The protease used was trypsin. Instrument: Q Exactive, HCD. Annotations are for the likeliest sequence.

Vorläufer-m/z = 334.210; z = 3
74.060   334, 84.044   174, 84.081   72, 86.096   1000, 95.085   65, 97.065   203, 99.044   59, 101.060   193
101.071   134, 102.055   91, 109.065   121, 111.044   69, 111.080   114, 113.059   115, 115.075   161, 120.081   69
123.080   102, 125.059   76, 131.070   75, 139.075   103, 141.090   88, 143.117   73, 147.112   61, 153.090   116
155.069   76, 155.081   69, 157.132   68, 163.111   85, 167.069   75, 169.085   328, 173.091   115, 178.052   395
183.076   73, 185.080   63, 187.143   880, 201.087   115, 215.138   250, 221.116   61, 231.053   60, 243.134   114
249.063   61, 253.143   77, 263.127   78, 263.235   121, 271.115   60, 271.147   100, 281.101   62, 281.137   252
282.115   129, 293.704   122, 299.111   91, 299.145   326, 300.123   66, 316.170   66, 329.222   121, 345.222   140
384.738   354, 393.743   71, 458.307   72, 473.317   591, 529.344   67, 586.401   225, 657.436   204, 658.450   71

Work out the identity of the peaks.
{"y4": 473.317, "y5 +L": 586.401, "y5^2": 293.704, "y6 +A": 657.436, "y6^2": 329.222, "y7^2 +E": 393.743, "b2 +TL": 215.138, "y7-H2O^2": 384.738, "a1": 74.060, "a2": 187.143, "EA-CO internal": 173.091, "EA-H2O internal": 183.076, "EA internal": 201.087, "LE internal": 243.134, "immonium E-H2O": 84.044, "immonium K-NH3": 84.081, "immonium L/I": 86.096, "immonium E": 102.055}

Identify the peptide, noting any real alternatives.
TLEALGLKR
Reliability: probable

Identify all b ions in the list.
b2.

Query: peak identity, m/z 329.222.
At m/z 329.222 the ion is y6^2, which denotes the last 6 residues (ALGLKR), charge 2+.

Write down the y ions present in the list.
y4, y5, y6 and y7.

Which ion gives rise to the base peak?
The identity of the m/z 86.096 peak is immonium L/I: the immonium ion of leucine or isoleucine.